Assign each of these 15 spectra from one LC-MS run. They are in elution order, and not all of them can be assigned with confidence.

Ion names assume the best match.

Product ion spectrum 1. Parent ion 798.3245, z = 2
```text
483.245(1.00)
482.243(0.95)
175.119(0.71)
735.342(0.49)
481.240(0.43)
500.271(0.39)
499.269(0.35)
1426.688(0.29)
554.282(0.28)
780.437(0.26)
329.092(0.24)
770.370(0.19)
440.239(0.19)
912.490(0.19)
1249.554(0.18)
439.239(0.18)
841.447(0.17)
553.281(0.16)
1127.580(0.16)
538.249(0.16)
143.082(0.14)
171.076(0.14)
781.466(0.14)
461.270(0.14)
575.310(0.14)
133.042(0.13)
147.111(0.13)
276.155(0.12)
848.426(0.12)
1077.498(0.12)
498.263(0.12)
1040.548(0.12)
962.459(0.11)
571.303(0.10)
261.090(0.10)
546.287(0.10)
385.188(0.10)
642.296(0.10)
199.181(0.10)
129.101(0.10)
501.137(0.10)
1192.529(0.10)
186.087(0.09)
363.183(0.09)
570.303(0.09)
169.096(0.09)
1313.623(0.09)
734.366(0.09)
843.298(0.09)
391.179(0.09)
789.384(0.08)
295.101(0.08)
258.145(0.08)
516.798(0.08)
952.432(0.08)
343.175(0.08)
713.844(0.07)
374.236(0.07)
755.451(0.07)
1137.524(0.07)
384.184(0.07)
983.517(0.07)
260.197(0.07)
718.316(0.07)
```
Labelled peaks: 147.111 [y1 +K], 260.197 [y2 +L], 374.236 [y3 +N], 461.270 [y4 +S], 575.310 [y5 +N], 735.342 [y6 +C[+57.0215]], 848.426 [y7 +I], 962.459 [y8 +N], 1077.498 [y9 +D], 1192.529 [y10 +D], 1249.554 [y11 +G], 129.101 [y1-H2O], 718.316 [y6-NH3], 329.092 [b3-H2O], 501.137 [b5-H2O], 843.298 [b8-H2O], 133.042 [imm. C(cam)]
ID: EGC[+57.0215]GDDNIC[+57.0215]NSNLK (99%)

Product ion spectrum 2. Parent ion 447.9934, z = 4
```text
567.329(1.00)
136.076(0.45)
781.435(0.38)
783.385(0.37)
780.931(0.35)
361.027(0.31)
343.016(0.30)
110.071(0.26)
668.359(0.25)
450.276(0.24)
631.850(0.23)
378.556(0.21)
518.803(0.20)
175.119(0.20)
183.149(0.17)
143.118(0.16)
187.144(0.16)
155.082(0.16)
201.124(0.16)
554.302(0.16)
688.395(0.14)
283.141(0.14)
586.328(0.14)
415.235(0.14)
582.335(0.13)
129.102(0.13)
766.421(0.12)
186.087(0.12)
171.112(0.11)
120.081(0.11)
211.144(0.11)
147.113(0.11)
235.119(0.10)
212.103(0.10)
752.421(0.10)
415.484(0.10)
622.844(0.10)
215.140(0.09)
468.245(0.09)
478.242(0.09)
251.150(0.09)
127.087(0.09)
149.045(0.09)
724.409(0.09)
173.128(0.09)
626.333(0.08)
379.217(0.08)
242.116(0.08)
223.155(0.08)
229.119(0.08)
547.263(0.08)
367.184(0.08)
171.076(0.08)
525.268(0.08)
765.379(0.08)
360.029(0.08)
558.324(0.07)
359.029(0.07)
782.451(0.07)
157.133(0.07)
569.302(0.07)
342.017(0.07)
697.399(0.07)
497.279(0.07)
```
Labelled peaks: 175.119 [y1 +R], 450.276 [y8^2+], 518.803 [y9^2+ +H], 567.329 [y10^2+ +P], 378.556 [y10^3+], 631.850 [y11^2+ +E], 688.395 [y12^2+ +L], 752.421 [y14^2+ +GA], 780.931 [y15^2+ +G], 415.235 [y16^4+ +P], 558.324 [y10-H2O^2+], 622.844 [y11-H2O^2+], 186.087 [int(GGA)], 212.103 [int(PGG)], 283.141 [int(PGGA)], 525.268 [int(PGGALE)], 110.071 [imm. H], 415.484 [y16^4+ M+1], 781.435 [y15^2+ M+1]
ID: MPGGALEPHTGLRPLSR (99%)

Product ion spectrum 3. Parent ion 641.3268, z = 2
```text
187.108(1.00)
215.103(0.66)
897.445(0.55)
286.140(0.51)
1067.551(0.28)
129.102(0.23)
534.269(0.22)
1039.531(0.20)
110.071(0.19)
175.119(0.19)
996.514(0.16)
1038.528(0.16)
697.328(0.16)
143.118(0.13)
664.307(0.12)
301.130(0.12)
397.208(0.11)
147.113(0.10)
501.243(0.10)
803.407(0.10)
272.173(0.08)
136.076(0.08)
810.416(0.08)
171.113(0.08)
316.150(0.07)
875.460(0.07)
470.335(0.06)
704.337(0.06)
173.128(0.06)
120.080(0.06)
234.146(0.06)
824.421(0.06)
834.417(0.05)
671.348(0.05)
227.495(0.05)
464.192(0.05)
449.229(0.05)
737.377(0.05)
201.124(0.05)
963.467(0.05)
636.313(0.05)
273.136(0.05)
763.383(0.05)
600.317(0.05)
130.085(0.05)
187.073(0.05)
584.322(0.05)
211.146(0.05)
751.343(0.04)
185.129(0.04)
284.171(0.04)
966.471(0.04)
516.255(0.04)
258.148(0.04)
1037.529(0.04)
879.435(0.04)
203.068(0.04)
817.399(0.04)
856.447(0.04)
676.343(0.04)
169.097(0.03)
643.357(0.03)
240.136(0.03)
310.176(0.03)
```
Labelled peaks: 147.113 [y1 +K], 234.146 [y2 +S], 397.208 [y3 +Y], 534.269 [y4 +H], 697.328 [y5 +Y], 810.416 [y6 +L], 897.445 [y7 +S], 449.229 [y7^2+], 996.514 [y8 +V], 1067.551 [y9 +A], 215.103 [b2 +DV], 286.140 [b3 +A], 129.102 [y1-H2O], 130.085 [y1-NH3], 516.255 [y4-H2O], 879.435 [y7-H2O], 187.108 [a2], 258.148 [a3], 143.118 [int(VA-CO)], 171.113 [int(VA)], 173.128 [int(SL-CO)], 201.124 [int(SL)], 273.136 [int(YH-CO)], 301.130 [int(YH)], 464.192 [int(YHY)], 501.243 [int(SLYH)], 110.071 [imm. H], 136.076 [imm. Y]
ID: DVAVSLYHYSK (99%)

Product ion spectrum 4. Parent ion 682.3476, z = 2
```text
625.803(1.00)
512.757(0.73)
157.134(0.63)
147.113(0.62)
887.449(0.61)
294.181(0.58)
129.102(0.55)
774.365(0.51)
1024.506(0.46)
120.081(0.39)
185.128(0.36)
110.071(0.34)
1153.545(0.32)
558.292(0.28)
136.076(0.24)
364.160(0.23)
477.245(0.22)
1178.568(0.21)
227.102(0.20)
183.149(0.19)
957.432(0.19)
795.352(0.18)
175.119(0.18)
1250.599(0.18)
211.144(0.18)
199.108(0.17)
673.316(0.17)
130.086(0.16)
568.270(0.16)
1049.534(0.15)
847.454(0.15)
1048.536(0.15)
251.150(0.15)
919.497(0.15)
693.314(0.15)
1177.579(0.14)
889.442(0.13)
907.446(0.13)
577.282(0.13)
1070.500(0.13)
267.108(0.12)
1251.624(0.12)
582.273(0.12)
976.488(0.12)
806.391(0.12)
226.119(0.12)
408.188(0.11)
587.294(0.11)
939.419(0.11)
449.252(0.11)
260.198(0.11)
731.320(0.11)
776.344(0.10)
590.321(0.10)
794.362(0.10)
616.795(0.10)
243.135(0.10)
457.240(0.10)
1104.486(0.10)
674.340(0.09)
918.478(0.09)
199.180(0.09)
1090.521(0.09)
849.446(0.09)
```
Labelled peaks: 147.113 [y1 +K], 294.181 [y2 +F], 457.240 [y3 +Y], 558.292 [y4 +T], 673.316 [y5 +D], 774.365 [y6 +T], 887.449 [y7 +L], 1024.506 [y8 +H], 512.757 [y8^2+], 1153.545 [y9 +E], 577.282 [y9^2+], 1250.599 [y10 +P], 625.803 [y10^2+], 211.144 [b2 +IP], 477.245 [b4 +EH], 590.321 [b5 +L], 806.391 [b7 +TD], 907.446 [b8 +T], 1070.500 [b9 +Y], 129.102 [y1-H2O], 130.086 [y1-NH3], 568.270 [y9-H2O^2+], 616.795 [y10-H2O^2+], 889.442 [b8-H2O], 183.149 [a2], 449.252 [a4], 199.108 [int(PE-CO)], 227.102 [int(PE)], 251.150 [int(HL)], 267.108 [int(EH)], 364.160 [int(PEH)], 693.314 [int(PEHLTD)], 110.071 [imm. H], 120.081 [imm. F], 136.076 [imm. Y]
ID: IPEHLTDTYFK (99%)

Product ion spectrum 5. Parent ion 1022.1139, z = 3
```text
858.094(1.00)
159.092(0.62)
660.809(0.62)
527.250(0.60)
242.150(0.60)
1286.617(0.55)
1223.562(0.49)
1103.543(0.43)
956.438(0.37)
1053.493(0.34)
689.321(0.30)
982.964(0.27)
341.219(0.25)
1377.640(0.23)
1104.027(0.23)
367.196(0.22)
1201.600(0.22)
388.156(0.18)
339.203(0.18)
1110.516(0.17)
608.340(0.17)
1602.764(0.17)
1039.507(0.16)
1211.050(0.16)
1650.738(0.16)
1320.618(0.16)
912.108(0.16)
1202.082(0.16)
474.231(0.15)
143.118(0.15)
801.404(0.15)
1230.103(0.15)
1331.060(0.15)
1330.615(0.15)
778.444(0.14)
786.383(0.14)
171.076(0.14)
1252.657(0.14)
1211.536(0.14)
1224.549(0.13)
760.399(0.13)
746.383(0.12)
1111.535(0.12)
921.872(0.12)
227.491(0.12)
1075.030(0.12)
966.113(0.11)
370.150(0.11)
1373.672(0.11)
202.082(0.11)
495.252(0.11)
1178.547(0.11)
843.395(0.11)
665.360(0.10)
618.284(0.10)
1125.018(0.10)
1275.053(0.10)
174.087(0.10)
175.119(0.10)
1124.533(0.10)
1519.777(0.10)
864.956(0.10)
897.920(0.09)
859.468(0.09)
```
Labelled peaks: 1111.535 [y9], 1377.640 [y11 +HE], 689.321 [y11^2+], 1124.533 [y18^2+], 1275.053 [y21^2+ +EGD], 202.082 [b2 +NS], 388.156 [b3 +W], 1223.562 [y10-NH3], 370.150 [b3-H2O], 174.087 [a2], 159.092 [imm. W]
ID: NSWQEGDTYTC[+57.0215]VVM[+15.9949]HEALHNHYTQK (60%)

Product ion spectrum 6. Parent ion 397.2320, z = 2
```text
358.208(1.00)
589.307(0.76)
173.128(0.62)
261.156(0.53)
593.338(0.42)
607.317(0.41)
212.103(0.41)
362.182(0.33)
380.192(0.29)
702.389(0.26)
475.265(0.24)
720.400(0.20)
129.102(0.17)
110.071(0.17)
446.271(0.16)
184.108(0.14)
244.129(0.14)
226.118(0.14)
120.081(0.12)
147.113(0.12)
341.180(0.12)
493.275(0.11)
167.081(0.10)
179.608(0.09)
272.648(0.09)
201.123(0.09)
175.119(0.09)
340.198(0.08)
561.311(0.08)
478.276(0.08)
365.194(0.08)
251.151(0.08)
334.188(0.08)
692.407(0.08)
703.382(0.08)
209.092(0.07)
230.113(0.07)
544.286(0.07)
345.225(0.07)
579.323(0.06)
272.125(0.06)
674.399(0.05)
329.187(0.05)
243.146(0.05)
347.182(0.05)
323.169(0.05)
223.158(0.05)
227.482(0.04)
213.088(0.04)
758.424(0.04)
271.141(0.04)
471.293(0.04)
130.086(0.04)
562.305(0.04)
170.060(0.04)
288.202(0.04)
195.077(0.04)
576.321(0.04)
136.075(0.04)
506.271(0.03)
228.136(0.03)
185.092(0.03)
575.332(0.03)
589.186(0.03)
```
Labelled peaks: 175.119 [y1 +R], 288.202 [y2 +L], 345.225 [y3 +G], 446.271 [y4 +T], 593.338 [y5 +F], 201.123 [b2 +SL], 575.332 [y5-H2O], 173.128 [a2], 120.081 [imm. F]
ID: SLFTGLR (98%)

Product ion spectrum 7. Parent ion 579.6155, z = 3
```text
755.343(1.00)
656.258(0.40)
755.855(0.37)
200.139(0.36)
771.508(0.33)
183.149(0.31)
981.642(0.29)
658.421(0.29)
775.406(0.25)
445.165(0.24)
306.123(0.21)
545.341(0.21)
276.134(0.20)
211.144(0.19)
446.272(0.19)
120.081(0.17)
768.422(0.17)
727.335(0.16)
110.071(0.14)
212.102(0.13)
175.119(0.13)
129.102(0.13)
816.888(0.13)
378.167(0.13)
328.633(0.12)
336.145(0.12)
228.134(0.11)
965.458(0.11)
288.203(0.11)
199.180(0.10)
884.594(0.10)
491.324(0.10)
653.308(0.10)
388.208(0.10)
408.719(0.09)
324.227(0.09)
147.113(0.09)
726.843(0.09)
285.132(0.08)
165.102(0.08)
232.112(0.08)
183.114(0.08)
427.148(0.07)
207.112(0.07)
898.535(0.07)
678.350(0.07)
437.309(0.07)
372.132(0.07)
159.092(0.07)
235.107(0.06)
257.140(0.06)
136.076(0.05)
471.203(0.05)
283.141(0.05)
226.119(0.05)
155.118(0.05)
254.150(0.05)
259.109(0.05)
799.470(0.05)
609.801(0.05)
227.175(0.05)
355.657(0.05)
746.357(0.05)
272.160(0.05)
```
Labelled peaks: 175.119 [y1 +R], 288.203 [y2 +I], 408.719 [y6^2+], 609.801 [y9^2+ +TWD], 653.308 [y10^2+ +S], 726.843 [y11^2+ +F], 755.343 [y12^2+ +G], 228.134 [b2 +NL], 257.140 [y4-H2O^2+], 746.357 [y12-H2O^2+], 200.139 [a2], 120.081 [imm. F], 159.092 [imm. W]
ID: NLGFSTWDREENIR (99%)

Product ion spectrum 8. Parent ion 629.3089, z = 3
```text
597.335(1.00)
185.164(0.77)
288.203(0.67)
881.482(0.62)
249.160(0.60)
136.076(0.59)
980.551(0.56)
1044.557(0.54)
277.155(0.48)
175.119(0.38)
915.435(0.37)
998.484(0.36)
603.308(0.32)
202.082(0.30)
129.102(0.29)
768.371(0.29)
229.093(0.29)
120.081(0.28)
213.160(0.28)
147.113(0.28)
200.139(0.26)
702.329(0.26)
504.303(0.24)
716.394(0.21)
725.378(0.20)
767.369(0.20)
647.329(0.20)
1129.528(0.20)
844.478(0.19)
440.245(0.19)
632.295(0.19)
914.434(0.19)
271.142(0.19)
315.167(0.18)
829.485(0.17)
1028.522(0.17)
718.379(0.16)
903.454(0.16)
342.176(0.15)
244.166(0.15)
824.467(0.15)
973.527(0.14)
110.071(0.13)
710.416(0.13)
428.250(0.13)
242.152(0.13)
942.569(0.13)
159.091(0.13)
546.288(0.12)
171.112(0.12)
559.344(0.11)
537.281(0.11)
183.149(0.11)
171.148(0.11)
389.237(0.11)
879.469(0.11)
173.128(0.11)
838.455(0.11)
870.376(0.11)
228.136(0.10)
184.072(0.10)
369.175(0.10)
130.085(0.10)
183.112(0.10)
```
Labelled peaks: 147.113 [y1 +K], 647.329 [y6], 718.379 [y7 +A], 903.454 [y9 +GQ], 171.112 [b2 +VA], 242.152 [b3 +A], 870.376 [b8], 129.102 [y1-H2O], 130.085 [y1-NH3], 315.167 [y6-H2O^2+], 136.076 [imm. Y]
ID: VAAAC[+57.0215]YYALGQASGLNEK (90%)
Probable co-eluting peptide: NNLFTEAAGYR/2 at m/z 628.31, with 175.119 [y1], 229.093 [b2], 342.176 [b3], 537.281 [y5], 767.369 [y7], 914.434 [y8]

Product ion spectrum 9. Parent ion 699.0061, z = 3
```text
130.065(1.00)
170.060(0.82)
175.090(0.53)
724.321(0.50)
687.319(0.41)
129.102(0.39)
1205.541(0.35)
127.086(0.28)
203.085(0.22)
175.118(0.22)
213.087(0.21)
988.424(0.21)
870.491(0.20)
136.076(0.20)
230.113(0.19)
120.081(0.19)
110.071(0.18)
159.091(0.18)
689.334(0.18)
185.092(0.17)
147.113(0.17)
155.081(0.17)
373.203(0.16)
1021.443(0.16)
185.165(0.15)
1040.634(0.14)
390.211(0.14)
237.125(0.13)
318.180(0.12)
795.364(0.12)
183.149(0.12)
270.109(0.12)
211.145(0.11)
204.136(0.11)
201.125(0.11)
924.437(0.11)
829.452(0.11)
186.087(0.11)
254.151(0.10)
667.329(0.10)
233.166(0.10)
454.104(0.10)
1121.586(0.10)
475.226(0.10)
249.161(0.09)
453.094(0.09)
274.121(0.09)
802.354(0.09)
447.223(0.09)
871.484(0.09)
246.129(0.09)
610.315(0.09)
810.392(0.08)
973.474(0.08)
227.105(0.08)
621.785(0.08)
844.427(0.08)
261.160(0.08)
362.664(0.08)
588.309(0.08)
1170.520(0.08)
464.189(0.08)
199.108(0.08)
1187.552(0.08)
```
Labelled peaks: 724.321 [y7], 362.664 [y7^2+], 795.364 [y8 +A], 1021.443 [y10 +PE], 1205.541 [y12 +PS], 667.329 [y13^2+ +K], 203.085 [b2 +AM], 1187.552 [y12-H2O], 973.474 [b19-H2O^2+], 175.090 [a2], 318.180 [int(GIF)], 447.223 [int(EGIF)], 464.189 [int(PGGHD)], 110.071 [imm. H], 120.081 [imm. F]
ID: AMEGIFIKPSPEAPGGHDEL (90%)

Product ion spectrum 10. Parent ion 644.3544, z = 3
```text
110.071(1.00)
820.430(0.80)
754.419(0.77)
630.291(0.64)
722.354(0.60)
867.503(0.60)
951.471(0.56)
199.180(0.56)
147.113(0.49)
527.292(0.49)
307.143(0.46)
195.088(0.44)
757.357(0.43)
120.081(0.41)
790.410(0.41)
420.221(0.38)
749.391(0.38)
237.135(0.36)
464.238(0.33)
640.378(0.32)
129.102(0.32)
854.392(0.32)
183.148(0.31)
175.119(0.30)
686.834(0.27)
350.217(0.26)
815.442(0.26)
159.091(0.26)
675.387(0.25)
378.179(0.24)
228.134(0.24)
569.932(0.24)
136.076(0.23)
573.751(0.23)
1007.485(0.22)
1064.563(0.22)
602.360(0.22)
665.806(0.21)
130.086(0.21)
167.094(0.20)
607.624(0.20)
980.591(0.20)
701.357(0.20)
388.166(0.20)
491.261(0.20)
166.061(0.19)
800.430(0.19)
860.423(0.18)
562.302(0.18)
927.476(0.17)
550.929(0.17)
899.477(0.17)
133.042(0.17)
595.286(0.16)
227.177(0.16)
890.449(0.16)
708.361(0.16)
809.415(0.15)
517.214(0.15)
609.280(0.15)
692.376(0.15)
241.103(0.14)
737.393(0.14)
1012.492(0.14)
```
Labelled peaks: 147.113 [y1 +K], 527.292 [y5], 640.378 [y6 +I], 754.419 [y7 +N], 867.503 [y8 +L], 980.591 [y9 +L], 237.135 [b2 +VH], 350.217 [b3 +L], 692.376 [b6 +VDQ], 749.391 [b7 +G], 820.430 [b8 +A], 951.471 [b9 +M], 1064.563 [b10 +L], 129.102 [y1-H2O], 130.086 [y1-NH3], 737.393 [y7-NH3], 388.166 [int(QGAM)], 110.071 [imm. H]
ID: VHLVDQGAMLLNISGHVK (99%)

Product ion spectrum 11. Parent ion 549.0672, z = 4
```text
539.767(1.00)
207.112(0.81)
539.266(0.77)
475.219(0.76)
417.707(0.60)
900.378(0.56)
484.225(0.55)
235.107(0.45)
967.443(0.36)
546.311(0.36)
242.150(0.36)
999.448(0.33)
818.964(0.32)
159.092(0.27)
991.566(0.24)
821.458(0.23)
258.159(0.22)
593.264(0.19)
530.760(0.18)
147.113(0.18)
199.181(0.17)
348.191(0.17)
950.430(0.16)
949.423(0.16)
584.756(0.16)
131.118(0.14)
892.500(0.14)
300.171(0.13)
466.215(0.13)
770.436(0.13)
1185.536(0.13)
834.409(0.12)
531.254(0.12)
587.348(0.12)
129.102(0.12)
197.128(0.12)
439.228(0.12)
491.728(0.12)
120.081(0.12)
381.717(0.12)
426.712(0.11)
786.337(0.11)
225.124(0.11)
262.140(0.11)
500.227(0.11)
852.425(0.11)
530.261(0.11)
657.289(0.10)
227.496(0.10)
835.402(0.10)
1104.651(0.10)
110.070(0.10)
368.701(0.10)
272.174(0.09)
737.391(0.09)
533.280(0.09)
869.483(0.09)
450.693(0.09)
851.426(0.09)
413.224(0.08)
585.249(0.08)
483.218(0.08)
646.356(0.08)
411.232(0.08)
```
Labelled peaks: 587.348 [y5], 821.458 [y7 +PH], 411.232 [y7^2+], 892.500 [y8 +A], 991.566 [y9 +V], 1104.651 [y10 +L], 770.436 [y15^2+], 818.964 [y16^2+ +P], 546.311 [y16^3+], 869.483 [y17^2+ +T], 242.150 [b2 +LQ], 225.124 [b2-NH3], 110.070 [imm. H]
ID: LQITTPGAGLHLVAPHLEGIR (90%)
Probable co-eluting peptide: SFLIWVNEEDHTR/3 at m/z 549.27, with 235.107 [b2], 348.191 [b3], 413.224 [y3], 657.289 [y5], 786.337 [y6], 900.378 [y7], 999.448 [y8]

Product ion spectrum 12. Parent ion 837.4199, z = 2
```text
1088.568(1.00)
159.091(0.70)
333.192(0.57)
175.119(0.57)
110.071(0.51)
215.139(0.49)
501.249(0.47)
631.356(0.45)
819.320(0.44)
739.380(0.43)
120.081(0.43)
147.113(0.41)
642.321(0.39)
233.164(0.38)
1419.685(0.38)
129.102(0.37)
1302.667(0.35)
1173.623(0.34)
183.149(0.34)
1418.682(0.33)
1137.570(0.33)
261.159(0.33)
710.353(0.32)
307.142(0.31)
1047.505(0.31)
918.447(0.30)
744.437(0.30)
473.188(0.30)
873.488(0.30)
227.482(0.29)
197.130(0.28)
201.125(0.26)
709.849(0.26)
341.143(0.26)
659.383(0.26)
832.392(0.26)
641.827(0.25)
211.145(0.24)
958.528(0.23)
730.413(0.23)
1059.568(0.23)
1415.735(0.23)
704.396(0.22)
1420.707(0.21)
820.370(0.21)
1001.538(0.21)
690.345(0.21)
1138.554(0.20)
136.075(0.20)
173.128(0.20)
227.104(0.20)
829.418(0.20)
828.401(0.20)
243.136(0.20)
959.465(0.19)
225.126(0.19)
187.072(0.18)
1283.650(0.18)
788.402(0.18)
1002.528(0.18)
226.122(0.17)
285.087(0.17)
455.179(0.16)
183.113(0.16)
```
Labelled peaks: 175.119 [y1 +R], 631.356 [y5], 744.437 [y6 +I], 873.488 [y7 +E], 1001.538 [y8 +Q], 1088.568 [y9 +S], 243.136 [b2 +EL], 473.188 [b4 +DD], 225.126 [b2-H2O], 455.179 [b4-H2O], 215.139 [a2]
ID: ELDDISQEISQLQR (99%)

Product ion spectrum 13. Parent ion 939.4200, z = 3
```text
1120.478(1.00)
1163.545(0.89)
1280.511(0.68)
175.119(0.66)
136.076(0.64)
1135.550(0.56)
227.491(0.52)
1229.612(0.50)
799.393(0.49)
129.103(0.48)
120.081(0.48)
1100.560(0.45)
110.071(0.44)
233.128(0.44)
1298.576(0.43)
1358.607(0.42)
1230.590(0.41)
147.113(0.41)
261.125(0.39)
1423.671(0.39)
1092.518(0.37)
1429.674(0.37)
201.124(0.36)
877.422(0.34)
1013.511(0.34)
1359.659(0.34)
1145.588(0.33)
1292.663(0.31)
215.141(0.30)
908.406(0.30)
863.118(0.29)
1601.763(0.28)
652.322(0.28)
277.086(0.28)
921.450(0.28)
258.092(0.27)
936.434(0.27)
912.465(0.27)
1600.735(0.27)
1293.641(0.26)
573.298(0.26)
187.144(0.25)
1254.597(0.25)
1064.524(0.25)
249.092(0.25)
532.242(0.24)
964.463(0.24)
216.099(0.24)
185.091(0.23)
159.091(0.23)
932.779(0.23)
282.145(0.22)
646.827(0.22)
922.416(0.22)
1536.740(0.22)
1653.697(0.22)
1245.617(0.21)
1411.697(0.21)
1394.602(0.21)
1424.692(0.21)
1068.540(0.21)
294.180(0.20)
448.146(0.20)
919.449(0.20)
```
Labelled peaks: 147.113 [y1 +K], 294.180 [y2 +F], 908.406 [y6], 1120.478 [y8 +PD], 1280.511 [y9 +C[+57.0215]], 1653.697 [y12 +PYI], 877.422 [b6], 964.463 [b7 +S], 1092.518 [b8 +Q], 1163.545 [b9 +A], 1423.671 [b11 +PY], 1536.740 [b12 +I], 129.103 [y1-H2O], 1064.524 [a8], 1135.550 [a9], 120.081 [imm. F], 136.076 [imm. Y], 159.091 [imm. W]
ID: IREWYESQAPYIC[+57.0215]PDYQC[+57.0215]YFK (99%)

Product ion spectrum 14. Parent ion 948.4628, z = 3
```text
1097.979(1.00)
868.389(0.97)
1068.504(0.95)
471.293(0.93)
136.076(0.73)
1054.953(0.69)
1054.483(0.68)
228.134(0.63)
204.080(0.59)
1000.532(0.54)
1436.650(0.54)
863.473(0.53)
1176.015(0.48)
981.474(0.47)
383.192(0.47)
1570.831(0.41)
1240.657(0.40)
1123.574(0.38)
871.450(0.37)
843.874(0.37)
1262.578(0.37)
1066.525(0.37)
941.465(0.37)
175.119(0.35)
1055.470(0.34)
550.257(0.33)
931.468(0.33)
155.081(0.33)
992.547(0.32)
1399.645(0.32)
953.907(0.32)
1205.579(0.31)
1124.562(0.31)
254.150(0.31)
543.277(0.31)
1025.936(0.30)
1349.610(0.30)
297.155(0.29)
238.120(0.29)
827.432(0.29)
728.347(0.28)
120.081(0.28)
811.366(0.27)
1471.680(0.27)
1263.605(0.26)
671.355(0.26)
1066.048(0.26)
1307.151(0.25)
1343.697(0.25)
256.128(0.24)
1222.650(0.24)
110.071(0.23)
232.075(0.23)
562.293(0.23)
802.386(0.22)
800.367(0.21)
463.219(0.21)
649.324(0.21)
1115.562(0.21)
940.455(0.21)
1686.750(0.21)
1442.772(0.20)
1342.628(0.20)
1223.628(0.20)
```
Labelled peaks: 175.119 [y1 +R], 863.473 [y8], 1000.532 [y9 +H], 1343.697 [y12 +ETI], 1442.772 [y13 +V], 1570.831 [y15 +GA], 1115.562 [y21^2+], 232.075 [b2 +C[+57.0215]A], 204.080 [a2], 110.071 [imm. H], 120.081 [imm. F]
ID: C[+57.0215]APGVEVC[+57.0215]TEAVGAVETIHGQFSVAVR (90%)

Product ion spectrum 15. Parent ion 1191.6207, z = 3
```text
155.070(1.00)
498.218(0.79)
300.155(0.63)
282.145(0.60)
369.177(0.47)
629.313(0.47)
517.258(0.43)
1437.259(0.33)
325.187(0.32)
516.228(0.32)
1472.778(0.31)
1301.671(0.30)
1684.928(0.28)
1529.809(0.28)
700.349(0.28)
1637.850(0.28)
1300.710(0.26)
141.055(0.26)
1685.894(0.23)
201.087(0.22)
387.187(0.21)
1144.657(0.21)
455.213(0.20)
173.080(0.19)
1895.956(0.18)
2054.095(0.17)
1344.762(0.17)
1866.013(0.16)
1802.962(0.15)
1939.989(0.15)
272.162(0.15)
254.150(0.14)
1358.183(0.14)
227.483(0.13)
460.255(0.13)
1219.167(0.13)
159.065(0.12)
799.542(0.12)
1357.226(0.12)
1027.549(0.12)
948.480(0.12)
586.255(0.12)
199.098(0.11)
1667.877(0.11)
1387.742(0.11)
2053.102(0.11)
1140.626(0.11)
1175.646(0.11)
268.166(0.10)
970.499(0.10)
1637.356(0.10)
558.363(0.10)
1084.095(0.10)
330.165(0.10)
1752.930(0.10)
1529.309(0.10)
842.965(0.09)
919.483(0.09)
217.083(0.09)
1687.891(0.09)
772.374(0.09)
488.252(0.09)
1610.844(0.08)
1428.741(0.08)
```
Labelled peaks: 558.363 [y5], 799.542 [y7 +KI], 1144.657 [y10 +TED], 1344.762 [y12 +TV], 1687.891 [y15 +DEV], 1802.962 [y16 +D], 1939.989 [y17 +H], 970.499 [y17^2+], 2053.102 [y18 +L], 1175.646 [y21^2+ +ALI], 1219.167 [y22^2+ +S], 1300.710 [y23^2+ +Y], 1357.226 [y24^2+ +I], 1437.259 [y25^2+ +C[+57.0215]], 1472.778 [y26^2+ +A], 1529.309 [y27^2+ +L], 1637.356 [y29^2+ +SE], 201.087 [b2 +[+42.0106]-AS], 300.155 [b3 +V], 387.187 [b4 +S], 516.228 [b5 +E], 629.313 [b6 +L], 700.349 [b7 +A], 1428.741 [y25-NH3^2+], 282.145 [b3-H2O], 369.177 [b4-H2O], 498.218 [b5-H2O], 1752.930 [b16-H2O], 272.162 [a3], 217.083 [int(SE)], 330.165 [int(SEL)], 1529.809 [y27^2+ M+1], 1637.850 [y29^2+ M+1], 2054.095 [y18 M+1]
ID: [+42.0106]-ASVSELAC[+57.0215]IYSALILHDDEVTVTEDKINALIK (99%)

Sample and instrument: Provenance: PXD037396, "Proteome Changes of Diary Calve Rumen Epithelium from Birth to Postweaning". Organism of origin: Bos taurus. Rumen epithelium ground in liquid nitrogen, lysed in urea buffer, reduced, alkylated, acetone precipitated, trypsin digested and C18 desalted. Label-free nanoLC-MS/MS on a C18 column with a Q Exactive HF, data-dependent top-40 HCD. Digestion protease: trypsin. Acquisition details: instrument Q Exactive HF, fragmentation HCD.